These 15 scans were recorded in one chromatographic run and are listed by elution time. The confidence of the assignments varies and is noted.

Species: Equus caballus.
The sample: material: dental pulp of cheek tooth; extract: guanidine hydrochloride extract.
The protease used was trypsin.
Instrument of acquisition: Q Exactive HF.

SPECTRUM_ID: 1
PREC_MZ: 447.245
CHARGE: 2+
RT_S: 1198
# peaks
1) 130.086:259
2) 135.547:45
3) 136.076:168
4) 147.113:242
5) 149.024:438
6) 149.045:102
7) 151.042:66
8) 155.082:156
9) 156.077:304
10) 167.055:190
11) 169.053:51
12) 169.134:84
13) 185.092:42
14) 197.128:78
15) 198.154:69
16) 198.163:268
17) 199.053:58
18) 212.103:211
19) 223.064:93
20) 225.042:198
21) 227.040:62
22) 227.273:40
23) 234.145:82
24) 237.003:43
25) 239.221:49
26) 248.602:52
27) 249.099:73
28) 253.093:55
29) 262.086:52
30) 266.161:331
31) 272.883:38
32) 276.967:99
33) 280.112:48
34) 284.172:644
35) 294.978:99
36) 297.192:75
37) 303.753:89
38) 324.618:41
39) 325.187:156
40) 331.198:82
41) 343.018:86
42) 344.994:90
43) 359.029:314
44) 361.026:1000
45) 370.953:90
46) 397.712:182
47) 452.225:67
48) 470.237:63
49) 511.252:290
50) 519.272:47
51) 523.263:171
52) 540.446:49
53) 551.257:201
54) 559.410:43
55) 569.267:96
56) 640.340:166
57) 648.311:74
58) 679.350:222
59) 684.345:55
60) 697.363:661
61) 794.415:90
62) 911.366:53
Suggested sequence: VPGGLADHK
Certainty: 0.99
Not ruled out: none in contention
PTMs: none
Protein: Decorin (DCN, O46542)
Taxon: Equus caballus
Peaks accounted for: y1-17 = 130.086, y1 = 147.113, a2 = 169.134, b2 = 197.128, int. PGG = 212.103, y2-18 = 266.161, y2 = 284.172, int. PGGL = 325.187, y8^2 = 397.712, y4-18 = 452.225, y4 = 470.237, int. PGGLAD = 511.252, y6 = 640.340, y7-18 = 679.350, y7 = 697.363, y8 = 794.415

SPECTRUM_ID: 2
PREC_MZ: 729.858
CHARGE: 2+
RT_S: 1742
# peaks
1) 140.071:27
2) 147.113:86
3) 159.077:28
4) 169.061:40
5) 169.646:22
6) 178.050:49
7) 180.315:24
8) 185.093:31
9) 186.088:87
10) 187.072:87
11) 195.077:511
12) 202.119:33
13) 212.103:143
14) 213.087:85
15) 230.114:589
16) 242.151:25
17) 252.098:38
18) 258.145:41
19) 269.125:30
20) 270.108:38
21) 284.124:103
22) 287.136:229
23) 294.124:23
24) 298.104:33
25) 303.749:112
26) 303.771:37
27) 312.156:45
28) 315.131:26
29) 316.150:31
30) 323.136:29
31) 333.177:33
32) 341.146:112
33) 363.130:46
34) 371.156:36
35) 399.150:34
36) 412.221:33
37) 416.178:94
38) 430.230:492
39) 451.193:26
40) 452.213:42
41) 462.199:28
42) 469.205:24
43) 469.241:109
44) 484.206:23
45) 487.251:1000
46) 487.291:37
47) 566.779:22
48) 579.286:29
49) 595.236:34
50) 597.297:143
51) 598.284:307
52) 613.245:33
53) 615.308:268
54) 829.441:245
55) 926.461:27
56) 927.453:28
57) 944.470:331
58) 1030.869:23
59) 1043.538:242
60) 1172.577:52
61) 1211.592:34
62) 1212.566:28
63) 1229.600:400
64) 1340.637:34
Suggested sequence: TQGEVDTIQGPGEK
Certainty: 0.99
Not ruled out: none in contention
PTMs: none
Protein: Dentin sialophosphoprotein (DSPP, F7BYK3)
Taxon: Equus caballus
Peaks accounted for: y1 = 147.113, int. GE-28 = 159.077, int. GE-18 = 169.061, int. QG = 186.088, int. GE = 187.072, a2 = 202.119, b2-18 = 212.103, b2-17 = 213.087, b2 = 230.114, int. IQ = 242.151, y2-18 = 258.145, b3-18 = 269.125, b3-17 = 270.108, int. PGE = 284.124, b3 = 287.136, int. QGE = 315.131, y3-17 = 316.150, y3 = 333.177, int. GPGE = 341.146, b4-17 = 399.150, y4-18 = 412.221, b4 = 416.178, y4 = 430.230, y5-18 = 469.241, y5 = 487.251, y6-18 = 597.297, y6-17 = 598.284, b6-17 = 613.245, y6 = 615.308, y8 = 829.441, y9-18 = 926.461, y9 = 944.470, y10 = 1043.538, y11 = 1172.577, y12-18 = 1211.592, y12-17 = 1212.566, y12 = 1229.600, y13-17 = 1340.637

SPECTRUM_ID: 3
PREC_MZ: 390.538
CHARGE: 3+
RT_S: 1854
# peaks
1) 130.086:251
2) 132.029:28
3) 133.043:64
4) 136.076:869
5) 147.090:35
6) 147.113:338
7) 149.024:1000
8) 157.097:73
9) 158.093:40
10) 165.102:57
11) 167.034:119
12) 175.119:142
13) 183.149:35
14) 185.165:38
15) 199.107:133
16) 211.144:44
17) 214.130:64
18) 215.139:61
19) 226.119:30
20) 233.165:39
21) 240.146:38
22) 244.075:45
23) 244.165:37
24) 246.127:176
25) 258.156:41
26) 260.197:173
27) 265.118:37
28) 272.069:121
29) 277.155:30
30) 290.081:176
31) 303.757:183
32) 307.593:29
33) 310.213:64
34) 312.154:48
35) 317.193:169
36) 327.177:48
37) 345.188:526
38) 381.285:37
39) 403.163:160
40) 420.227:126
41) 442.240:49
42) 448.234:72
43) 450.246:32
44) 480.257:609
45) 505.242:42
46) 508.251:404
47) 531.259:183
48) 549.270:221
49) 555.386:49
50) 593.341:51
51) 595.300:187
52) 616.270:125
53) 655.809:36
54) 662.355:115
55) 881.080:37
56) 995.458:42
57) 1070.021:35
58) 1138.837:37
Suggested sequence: RTSYLEC[+57.0215]IK
Certainty: 0.99
Not ruled out: none in contention
PTMs: carbamidomethylation on C7
Peaks accounted for: y1-17 = 130.086, Imm-C(cam) = 133.043, Imm-Y = 136.076, y1 = 147.113, b2-18 = 240.146, b2 = 258.156, y2 = 260.197, int. EC[+57.0215]-18 = 272.069, int. YL = 277.155, int. EC[+57.0215] = 290.081, a3 = 317.193, b3-18 = 327.177, b3 = 345.188, int. LEC[+57.0215] = 403.163, y3 = 420.227, a4 = 480.257, b4 = 508.251, y4-18 = 531.259, y4 = 549.270, y5 = 662.355

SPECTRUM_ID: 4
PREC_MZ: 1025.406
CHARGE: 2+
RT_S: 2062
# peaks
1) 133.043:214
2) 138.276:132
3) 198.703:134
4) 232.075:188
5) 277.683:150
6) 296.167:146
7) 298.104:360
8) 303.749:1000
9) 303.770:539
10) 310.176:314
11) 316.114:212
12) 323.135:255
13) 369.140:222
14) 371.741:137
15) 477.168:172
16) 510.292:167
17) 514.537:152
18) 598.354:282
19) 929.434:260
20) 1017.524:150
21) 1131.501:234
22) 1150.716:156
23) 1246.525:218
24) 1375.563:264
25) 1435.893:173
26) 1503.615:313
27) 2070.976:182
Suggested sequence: EGEAC[+57.0215]GAEDSDTC[+57.0215]GTSLYK
Certainty: 0.90
Not ruled out: none in contention
PTMs: carbamidomethylation on C5 and carbamidomethylation on C13
Protein: Fibulin-2 (FBLN2, F6YCN2)
Taxon: Equus caballus
Peaks accounted for: Imm-C(cam) = 133.043, b3-18 = 298.104, y2 = 310.176, b3 = 316.114, b4-18 = 369.140, y4 = 510.292, y8 = 929.434, y10 = 1131.501, y11 = 1246.525, y12 = 1375.563, y14 = 1503.615

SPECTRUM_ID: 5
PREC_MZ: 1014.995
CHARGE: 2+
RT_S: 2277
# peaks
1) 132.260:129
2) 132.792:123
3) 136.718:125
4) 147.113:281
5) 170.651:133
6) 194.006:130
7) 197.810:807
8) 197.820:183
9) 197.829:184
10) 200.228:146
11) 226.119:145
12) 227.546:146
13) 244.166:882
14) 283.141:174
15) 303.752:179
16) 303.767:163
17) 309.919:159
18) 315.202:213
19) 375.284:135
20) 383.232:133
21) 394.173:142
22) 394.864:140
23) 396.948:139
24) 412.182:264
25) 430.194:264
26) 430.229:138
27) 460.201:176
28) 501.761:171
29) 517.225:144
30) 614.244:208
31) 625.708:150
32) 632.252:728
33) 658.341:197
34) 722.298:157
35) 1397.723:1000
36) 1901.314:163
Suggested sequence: GDKESDPATINAATDLDAPK
Certainty: 0.90
Not ruled out: none in contention
PTMs: none
Protein: Tenascin (TNC, A0A3Q2HD92)
Taxon: Equus caballus
Peaks accounted for: y1 = 147.113, y2 = 244.166, b3-18 = 283.141, y3 = 315.202, int. PATI = 383.232, b4-18 = 412.182, b4 = 430.194, y4 = 430.229, int. DKES = 460.201, b5 = 517.225, b6-18 = 614.244, b6 = 632.252, y6 = 658.341, y14 = 1397.723

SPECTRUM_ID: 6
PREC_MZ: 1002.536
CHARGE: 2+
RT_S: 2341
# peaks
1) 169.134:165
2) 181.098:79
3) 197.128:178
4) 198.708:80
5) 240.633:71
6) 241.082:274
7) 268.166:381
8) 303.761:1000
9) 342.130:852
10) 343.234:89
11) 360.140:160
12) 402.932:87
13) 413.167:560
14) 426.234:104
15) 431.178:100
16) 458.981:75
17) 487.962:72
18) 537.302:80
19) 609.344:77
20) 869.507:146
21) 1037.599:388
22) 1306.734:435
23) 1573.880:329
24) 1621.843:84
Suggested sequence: [+42.0106]-SETAPVAPTAPAPAEKTPVK
Certainty: 0.90
Not ruled out: none in contention
PTMs: acetylation on the N-terminus
Protein: H1.3 linker histone, cluster member (H1-2, F6S2F8)
Taxon: Equus caballus
Peaks accounted for: int. PV-28 = 169.134, int. PV = 197.128, b2-18 = 241.082, int. APV = 268.166, b3-18 = 342.130, y3 = 343.234, b3 = 360.140, b4-18 = 413.167, int. PAEK = 426.234, b4 = 431.178, int. PVAPTA = 537.302, y8 = 869.507, y10 = 1037.599, y13 = 1306.734, y16 = 1573.880

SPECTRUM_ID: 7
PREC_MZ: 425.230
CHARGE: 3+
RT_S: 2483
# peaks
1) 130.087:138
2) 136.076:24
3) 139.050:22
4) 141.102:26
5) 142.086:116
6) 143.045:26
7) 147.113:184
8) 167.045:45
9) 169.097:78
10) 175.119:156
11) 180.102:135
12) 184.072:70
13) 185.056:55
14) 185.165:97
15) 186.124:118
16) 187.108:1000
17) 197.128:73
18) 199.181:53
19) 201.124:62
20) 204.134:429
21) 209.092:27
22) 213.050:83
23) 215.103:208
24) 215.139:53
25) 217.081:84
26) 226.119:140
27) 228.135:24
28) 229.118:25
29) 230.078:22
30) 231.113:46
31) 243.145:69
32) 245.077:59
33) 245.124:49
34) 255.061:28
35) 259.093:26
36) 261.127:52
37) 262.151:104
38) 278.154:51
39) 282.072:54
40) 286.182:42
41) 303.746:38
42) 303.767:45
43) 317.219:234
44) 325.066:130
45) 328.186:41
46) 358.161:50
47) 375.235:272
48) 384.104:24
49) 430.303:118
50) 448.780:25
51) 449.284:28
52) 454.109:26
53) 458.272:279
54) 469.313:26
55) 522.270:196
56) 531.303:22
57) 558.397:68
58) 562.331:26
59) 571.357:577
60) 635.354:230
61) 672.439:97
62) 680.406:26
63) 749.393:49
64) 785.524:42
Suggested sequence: IMHSLGLM[+15.9949]LSR
Certainty: 0.85
Not ruled out: none in contention
PTMs: oxidation on M8
Protein: Tetratricopeptide repeat domain 7A (TTC7A, A0A9L0SPT5)
Taxon: Equus caballus
Peaks accounted for: y1 = 175.119, y2-17 = 245.124, y2 = 262.151, y3 = 375.235, y4-64 = 458.272, y4 = 522.270, y5-64 = 571.357, y5 = 635.354

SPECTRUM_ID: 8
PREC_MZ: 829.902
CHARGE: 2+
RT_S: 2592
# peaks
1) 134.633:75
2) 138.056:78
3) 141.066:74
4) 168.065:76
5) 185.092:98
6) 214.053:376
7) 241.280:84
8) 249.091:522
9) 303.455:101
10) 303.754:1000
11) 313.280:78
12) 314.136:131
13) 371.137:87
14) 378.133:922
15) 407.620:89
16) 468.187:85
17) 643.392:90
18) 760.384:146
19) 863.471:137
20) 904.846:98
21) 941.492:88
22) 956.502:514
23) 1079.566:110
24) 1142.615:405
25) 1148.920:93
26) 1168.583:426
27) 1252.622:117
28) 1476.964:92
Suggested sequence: TM[+15.9949]EIPDPVEAGQEVK
Certainty: 0.90
Not ruled out: none in contention
PTMs: oxidation on M2
Protein: Protein-glutamine gamma-glutamyltransferase 2 (TGM2, A0A9L0SHK9)
Taxon: Equus caballus
Peaks accounted for: b2-64 = 185.092, b2 = 249.091, b3-64 = 314.136, b3 = 378.133, y7 = 760.384, y9 = 956.502, y11 = 1168.583

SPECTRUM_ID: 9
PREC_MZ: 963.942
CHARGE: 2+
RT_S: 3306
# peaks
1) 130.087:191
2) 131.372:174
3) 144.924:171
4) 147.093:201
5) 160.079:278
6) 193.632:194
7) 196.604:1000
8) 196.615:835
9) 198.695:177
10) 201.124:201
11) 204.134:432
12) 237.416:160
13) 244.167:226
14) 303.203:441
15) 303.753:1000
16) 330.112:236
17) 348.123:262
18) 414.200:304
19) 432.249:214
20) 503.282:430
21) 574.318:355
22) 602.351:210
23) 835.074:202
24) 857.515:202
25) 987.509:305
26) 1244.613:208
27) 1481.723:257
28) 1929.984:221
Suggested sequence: MTDSFTEQADQVAAEVGK
Certainty: 0.90
Not ruled out: none in contention
PTMs: none
Protein: Dihydropteridine reductase (QDPR, A0A9L0RPX9)
Taxon: Equus caballus
Peaks accounted for: y1-17 = 130.087, y2 = 204.134, y3 = 303.203, b3-18 = 330.112, b3 = 348.123, int. ADQV = 414.200, y4 = 432.249, y5 = 503.282, y6 = 574.318, y10 = 987.509, y12 = 1244.613

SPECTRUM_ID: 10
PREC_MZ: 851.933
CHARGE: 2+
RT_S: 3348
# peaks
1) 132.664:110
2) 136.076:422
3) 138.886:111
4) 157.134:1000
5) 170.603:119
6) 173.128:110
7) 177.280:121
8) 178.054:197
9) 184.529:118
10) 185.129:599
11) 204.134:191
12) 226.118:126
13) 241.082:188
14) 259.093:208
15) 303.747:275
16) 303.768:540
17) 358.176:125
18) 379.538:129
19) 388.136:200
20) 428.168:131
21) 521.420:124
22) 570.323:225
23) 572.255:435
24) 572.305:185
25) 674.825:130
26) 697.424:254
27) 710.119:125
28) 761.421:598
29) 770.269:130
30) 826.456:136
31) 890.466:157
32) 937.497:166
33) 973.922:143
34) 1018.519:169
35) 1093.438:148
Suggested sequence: ALEEEIQEPLM[+15.9949]SLGK
Certainty: 0.90
Not ruled out: none in contention
PTMs: oxidation on M11
Protein: Nestin (NES, F6YXF3)
Taxon: Equus caballus
Peaks accounted for: a2 = 157.134, b2 = 185.129, y2 = 204.134, int. PLM[+15.9949] = 358.176, int. EEE = 388.136, b5 = 572.255, y7-64 = 697.424, y7 = 761.421, y8 = 890.466, y9 = 1018.519

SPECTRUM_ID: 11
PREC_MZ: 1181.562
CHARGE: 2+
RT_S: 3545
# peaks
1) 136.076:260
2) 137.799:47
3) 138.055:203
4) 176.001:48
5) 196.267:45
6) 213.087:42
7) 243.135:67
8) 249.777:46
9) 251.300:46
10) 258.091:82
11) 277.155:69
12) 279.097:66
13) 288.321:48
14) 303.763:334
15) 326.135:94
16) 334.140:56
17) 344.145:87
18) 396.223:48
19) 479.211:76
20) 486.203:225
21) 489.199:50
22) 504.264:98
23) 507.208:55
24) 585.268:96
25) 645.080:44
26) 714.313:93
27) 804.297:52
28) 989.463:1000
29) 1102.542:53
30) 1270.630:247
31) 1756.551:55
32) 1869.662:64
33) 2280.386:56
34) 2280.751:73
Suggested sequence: EVDYLETQNPALPC[+57.0215]VEVEEK
Certainty: 0.90
Not ruled out: none in contention
PTMs: carbamidomethylation on C14
Protein: Olfactomedin like 3 (OLFML3, A0A5F5PWX1)
Taxon: Equus caballus
Peaks accounted for: Imm-Y = 136.076, int. LE = 243.135, int. PC[+57.0215] = 258.091, int. YL = 277.155, int. DY = 279.097, b3-18 = 326.135, b3 = 344.145, int. NPAL = 396.223, a4 = 479.211, int. PC[+57.0215]VE = 486.203, b4-18 = 489.199, y4 = 504.264, b4 = 507.208, int. PC[+57.0215]VEV = 585.268, int. PC[+57.0215]VEVE = 714.313, y8 = 989.463, y9 = 1102.542, y11 = 1270.630

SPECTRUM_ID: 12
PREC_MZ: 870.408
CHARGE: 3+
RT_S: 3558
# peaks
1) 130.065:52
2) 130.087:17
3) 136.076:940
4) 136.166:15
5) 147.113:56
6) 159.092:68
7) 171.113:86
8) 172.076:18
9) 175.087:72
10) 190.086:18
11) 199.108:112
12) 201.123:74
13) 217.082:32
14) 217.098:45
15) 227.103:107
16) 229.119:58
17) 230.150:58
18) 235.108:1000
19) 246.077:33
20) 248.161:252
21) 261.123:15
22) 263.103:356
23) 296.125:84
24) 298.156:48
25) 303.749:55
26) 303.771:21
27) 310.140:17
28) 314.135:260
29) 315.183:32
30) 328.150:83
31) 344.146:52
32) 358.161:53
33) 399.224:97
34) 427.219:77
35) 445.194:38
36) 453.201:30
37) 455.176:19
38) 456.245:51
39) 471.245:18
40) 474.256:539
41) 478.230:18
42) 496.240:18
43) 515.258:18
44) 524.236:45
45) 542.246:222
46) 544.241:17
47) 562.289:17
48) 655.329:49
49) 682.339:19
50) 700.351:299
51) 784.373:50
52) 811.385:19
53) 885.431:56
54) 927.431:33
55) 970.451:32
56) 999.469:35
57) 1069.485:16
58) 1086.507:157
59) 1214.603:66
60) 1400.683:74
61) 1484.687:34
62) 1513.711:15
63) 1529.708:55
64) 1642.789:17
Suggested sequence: DFYPTDIDIEWKSNGQPEPETK
Certainty: 0.99
Not ruled out: none in contention
PTMs: none
Peaks accounted for: y1-17 = 130.087, Imm-Y = 136.076, y1 = 147.113, Imm-W = 159.092, int. PT-28 = 171.113, int. PT = 199.108, int. TD = 217.082, int. PE = 227.103, y4-17^2 = 229.119, y2-18 = 230.150, a2 = 235.108, y2 = 248.161, int. YP = 261.123, b2 = 263.103, int. PTD-18 = 296.125, int. PET-18 = 310.140, int. PTD = 314.135, int. WK = 315.183, int. PET = 328.150, int. DID = 344.146, int. DIE = 358.161, int. PTDI = 427.219, int. TDID = 445.194, int. PEPE = 453.201, y4-18 = 456.245, int. IDIE = 471.245, y4 = 474.256, int. PTDID = 542.246, int. DIEW = 544.241, int. PTDIDI = 655.329, y6-18 = 682.339, y6 = 700.351, y7-17 = 811.385, y8 = 885.431, y9 = 999.469, y10-17 = 1069.485, y10 = 1086.507, y11 = 1214.603, y12 = 1400.683

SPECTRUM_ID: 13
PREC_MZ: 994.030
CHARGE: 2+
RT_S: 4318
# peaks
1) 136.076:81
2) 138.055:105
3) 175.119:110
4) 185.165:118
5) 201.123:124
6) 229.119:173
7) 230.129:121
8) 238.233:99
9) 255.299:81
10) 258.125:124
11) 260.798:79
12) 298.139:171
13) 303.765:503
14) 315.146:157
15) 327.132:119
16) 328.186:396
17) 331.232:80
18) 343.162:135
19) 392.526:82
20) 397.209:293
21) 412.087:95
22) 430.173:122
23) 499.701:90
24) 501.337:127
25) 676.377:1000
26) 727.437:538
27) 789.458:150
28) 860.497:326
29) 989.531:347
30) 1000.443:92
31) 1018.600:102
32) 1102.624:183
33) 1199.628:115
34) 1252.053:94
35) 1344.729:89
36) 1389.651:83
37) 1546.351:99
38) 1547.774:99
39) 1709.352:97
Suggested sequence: VLDLSDNQLEALPSGFLR
Certainty: 0.90
Not ruled out: none in contention
PTMs: none
Protein: Leucine rich alpha-2-glycoprotein 1 (LRG1, A0A9L0T558)
Taxon: Equus caballus
Peaks accounted for: y1 = 175.119, a2 = 185.165, b3 = 328.186, y6 = 676.377, y7 = 789.458, y8 = 860.497, y9 = 989.531, y10 = 1102.624, y12 = 1344.729

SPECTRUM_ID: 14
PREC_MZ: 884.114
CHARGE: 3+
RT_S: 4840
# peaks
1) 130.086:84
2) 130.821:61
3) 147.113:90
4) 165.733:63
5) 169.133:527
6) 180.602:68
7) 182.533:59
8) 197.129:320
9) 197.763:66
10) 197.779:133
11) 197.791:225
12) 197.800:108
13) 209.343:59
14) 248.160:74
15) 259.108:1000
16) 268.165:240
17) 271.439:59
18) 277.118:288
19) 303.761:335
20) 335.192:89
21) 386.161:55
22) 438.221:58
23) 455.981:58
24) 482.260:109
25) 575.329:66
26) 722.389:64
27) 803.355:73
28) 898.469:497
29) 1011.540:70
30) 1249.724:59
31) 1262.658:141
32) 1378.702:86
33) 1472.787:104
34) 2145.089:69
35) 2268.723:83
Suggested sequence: [+42.0106]-SFVPVAADSDFPIHNLPYGVFSTK
Certainty: 0.90
Not ruled out: none in contention
PTMs: acetylation on the N-terminus
Protein: Fumarylacetoacetase (FAH, A0A9L0TDU3)
Taxon: Equus caballus
Peaks accounted for: y1-17 = 130.086, y1 = 147.113, int. VP-28 = 169.133, int. VP = 197.129, y2 = 248.160, b2-18 = 259.108, int. PVA = 268.165, b2 = 277.118, y3 = 335.192, y4 = 482.260, int. PIHNL = 575.329, y8 = 898.469, y9 = 1011.540, y11 = 1262.658, y13 = 1472.787

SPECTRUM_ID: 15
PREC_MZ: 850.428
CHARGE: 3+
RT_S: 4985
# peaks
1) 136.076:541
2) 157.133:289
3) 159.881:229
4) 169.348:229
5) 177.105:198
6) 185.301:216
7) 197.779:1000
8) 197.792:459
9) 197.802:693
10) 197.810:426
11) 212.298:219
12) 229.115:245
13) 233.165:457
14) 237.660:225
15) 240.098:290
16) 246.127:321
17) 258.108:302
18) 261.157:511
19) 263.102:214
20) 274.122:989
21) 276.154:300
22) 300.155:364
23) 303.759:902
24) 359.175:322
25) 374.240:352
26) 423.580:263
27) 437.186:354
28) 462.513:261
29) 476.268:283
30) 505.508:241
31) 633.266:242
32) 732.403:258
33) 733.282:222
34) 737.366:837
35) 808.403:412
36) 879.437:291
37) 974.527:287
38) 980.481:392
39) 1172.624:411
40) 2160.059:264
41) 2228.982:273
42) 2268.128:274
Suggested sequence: LFAQLAGDDMEVSPTELMNILNK
Certainty: 0.60
Not ruled out: none in contention
Peaks accounted for: a2 = 233.165, b2 = 261.157, y3 = 374.240, y6 = 732.403, y8 = 974.527, y10 = 1172.624
Likely interfering peptide: LC[+57.0215]YVALDFEQEMATAASSSSLEK (3+), giving b2 = 274.122, y2 = 276.154, b3 = 437.186, y4 = 476.268, y7 = 737.366, y8 = 808.403, y9 = 879.437, y10 = 980.481